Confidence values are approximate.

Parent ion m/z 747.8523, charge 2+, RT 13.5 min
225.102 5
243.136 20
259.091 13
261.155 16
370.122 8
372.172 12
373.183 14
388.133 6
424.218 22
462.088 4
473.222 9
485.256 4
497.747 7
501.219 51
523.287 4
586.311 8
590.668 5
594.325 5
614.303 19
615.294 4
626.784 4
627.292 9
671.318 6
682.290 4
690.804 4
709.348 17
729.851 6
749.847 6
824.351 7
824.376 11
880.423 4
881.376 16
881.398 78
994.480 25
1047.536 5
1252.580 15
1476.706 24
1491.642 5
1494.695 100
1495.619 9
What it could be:
#1 IEEELGDDAVYGGK (confidence 99%)
Mods: none
Error: +1.0 ppm
Matched intensity: 77%
Cleavages seen: 10 of 13
Order not shown by the fragments: I1-E2, G12-K14
Fragment matches: 261.155 [y3+] | 424.218 [y4+] | 523.287 [y5+] | 594.325 [y6+] | 709.348 [y7+] | 824.376 [y8+] | 881.398 [y9+] | 994.480 [y10+] | 497.747 [y10++] | 1252.580 [y12+] | 626.784 [y12++] | 243.136 [b2+] | 372.172 [b3+] | 501.219 [b4+] | 614.303 [b5+] | 671.318 [b6+] | 473.222 [a4+] | 586.311 [a5+] | 1494.695 [p+] | 259.091 [EE internal] | 370.122 [EEE-H2O internal] | 388.133 [EEE internal]

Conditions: Source species: Akkermansia muciniphila ATCC BAA-835. Recorded for this sample: strain: ATCC BAA-835; treatment: monoculture; medium: BHI base medium; material: cell pellet; time: 24 h. The protein sample was treated with trypsin for digestion. The data come from timsTOF Pro.